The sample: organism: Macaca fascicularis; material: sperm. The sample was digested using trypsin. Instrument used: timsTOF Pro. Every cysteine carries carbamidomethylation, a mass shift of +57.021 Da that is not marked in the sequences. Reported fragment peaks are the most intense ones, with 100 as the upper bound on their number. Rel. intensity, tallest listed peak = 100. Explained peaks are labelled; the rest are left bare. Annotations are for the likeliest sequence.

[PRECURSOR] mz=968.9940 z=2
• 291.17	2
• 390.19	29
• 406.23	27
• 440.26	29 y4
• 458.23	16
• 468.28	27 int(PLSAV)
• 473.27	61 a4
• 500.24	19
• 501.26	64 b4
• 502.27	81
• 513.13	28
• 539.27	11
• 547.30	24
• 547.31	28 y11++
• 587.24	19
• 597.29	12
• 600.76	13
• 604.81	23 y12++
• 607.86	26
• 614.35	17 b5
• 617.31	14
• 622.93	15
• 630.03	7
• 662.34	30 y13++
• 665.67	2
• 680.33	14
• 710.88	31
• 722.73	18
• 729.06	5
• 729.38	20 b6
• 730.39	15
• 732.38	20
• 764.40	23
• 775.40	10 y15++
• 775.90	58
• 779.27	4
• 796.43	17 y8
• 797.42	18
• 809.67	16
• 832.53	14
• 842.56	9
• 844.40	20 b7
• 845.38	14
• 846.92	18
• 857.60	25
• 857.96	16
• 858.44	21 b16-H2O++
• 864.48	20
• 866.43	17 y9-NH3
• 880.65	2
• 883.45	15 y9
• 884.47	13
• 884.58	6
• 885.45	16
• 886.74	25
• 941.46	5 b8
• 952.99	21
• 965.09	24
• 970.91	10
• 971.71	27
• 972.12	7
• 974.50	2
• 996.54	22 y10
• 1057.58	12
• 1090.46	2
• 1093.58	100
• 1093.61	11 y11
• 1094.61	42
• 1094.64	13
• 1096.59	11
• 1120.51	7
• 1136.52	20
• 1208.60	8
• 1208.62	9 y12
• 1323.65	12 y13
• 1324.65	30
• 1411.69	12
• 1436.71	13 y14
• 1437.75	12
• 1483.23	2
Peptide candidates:
* (pyro)-QLYLLDDPLSAVDAHVGK (confident)
Mods: cyclisation to pyroglutamate on the N-terminus; Formula: C88H137N21O28; Calculated mass: 1935.9942 Da; Precursor error: -10.7 ppm; Neutral mass: 1935.973 Da